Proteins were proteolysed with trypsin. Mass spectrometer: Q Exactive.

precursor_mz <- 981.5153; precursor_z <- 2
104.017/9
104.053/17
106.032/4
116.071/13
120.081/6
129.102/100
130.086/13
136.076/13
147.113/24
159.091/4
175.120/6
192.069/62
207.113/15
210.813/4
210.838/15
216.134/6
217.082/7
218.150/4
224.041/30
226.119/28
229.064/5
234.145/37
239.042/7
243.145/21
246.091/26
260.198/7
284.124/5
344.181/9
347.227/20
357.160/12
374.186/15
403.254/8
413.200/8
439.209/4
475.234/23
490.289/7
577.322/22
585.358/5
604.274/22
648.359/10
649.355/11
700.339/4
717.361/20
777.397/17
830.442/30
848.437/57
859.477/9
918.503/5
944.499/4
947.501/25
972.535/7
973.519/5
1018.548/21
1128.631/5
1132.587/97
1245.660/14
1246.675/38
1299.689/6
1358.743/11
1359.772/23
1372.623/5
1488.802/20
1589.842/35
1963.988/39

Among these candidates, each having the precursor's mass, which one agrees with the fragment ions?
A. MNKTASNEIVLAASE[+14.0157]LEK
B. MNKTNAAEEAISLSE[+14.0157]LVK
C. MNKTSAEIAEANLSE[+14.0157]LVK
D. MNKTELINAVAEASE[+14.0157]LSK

Answer: D
Per candidate, the matched b and y ions number 4 for A, 4 for B, 4 for C and 20 for D.

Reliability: highly likely
Fragment annotation: 104.05 imm. M, 129.10 y1-H2O, 130.09 y1-NH3, 147.11 y1, 216.13 y2-H2O, 229.06 b2-NH3, 234.15 y2, 243.15 int(NK), 246.09 b2, 344.18 int(TEL), 347.23 y3, 357.16 b3-NH3, 374.19 b3, 475.23 b4, 490.29 y4, 577.32 y5, 604.27 b5, 648.36 y6, 700.34 b6-NH3, 717.36 b6, 777.40 y7, 830.44 b7, 848.44 y8, 944.50 b8, 947.50 y9, 1018.55 y10, 1132.59 y11, 1245.66 y12, 1358.74 y13